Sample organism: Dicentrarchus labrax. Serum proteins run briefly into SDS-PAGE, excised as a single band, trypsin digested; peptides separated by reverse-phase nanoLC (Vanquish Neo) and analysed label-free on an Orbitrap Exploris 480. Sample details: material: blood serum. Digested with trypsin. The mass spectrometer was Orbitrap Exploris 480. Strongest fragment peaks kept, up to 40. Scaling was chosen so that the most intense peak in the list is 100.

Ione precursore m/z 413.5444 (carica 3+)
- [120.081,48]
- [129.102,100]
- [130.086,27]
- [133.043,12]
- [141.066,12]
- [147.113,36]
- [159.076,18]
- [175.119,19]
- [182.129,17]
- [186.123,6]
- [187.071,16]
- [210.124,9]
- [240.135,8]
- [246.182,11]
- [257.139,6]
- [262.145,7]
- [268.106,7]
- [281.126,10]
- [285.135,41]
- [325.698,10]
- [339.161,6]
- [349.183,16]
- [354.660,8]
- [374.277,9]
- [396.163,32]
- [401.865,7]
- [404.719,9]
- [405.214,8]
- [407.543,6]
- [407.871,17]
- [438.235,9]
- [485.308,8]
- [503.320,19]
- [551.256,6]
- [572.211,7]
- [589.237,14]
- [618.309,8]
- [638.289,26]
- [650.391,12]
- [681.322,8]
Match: C(+57.02)GKGGEFEKVK
ID confidence: very strong, 99%
Elemental formula: C53H87N15O17S
Precursor error: -0.9 ppm
Cleavages seen: 5 of 10
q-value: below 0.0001
Protein: MACPF domain-containing protein (A0A8C4EN75)
Residues: 358-368
Taxon: Dicentrarchus labrax
Annotated peaks: 120.081 Imm-F, 129.102 y1-H2O, 130.086 y1-NH3, 133.043 a1, 147.113 y1, 246.182 y2, 325.698 y5^2, 374.277 y3, 405.214 int. FEK, 407.543 p-H2O^3, 407.871 p-NH3^3, 438.235 y8-H2O^2, 485.308 y4-H2O, 503.320 y4, 572.211 b6-NH3, 589.237 b6, 650.391 y5